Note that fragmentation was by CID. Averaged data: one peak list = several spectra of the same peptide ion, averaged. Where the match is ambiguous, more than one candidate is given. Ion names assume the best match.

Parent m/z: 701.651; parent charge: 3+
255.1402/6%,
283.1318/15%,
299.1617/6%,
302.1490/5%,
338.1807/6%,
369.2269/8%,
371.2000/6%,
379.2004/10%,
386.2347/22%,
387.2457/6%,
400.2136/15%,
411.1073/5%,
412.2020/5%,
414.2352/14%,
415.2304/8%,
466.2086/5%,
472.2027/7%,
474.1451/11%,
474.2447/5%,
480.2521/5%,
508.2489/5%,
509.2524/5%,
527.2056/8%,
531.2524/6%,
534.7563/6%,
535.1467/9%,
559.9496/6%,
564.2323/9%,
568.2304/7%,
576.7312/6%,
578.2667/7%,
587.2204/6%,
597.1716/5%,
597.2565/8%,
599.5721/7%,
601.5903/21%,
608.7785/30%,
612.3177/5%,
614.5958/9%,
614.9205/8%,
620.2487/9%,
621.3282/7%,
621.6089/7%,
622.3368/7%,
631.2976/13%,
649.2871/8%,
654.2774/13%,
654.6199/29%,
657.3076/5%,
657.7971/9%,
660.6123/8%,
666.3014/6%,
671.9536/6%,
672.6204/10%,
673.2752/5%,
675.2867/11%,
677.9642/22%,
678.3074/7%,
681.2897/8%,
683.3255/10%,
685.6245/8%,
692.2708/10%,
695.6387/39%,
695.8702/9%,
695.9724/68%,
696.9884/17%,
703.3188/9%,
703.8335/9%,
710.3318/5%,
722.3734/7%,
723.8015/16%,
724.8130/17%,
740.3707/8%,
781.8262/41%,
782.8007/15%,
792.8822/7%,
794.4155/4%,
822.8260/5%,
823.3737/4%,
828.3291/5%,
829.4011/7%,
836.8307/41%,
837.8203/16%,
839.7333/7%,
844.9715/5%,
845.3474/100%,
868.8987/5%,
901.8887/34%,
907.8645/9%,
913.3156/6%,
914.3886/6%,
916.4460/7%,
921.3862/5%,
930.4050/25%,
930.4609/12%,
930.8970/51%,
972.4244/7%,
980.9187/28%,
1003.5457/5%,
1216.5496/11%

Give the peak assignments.
y3	379.2004
y4	508.2489
y5	621.3282
y6	722.3734
y8	930.4609
y12	1216.5496
y12²⁺	608.7785
y13²⁺	666.3014
y14²⁺	723.8015
y16²⁺	845.3474
y17²⁺	901.8887
y18²⁺	930.4050
y19²⁺	980.9187
y19³⁺	654.2774
y20³⁺	677.9642
b5	414.2352
b7	657.3076
y13-NH3²⁺	657.7971
y16-NH3²⁺	836.8307
y18-H2O²⁺	921.3862
y19-NH3²⁺	972.4244
b4-H2O	283.1318
a5	386.2347
p-H2O³⁺	695.6387
p-NH3³⁺	695.9724
TGIQ internal	400.2136
IQDD internal	472.2027
QDDD internal	474.1451
y19³⁺+i	654.6199
y20³⁺+i	678.3074
y18²⁺+i	930.8970

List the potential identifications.
AATGIQDDDGGGDHATIEGFR
Certainty: high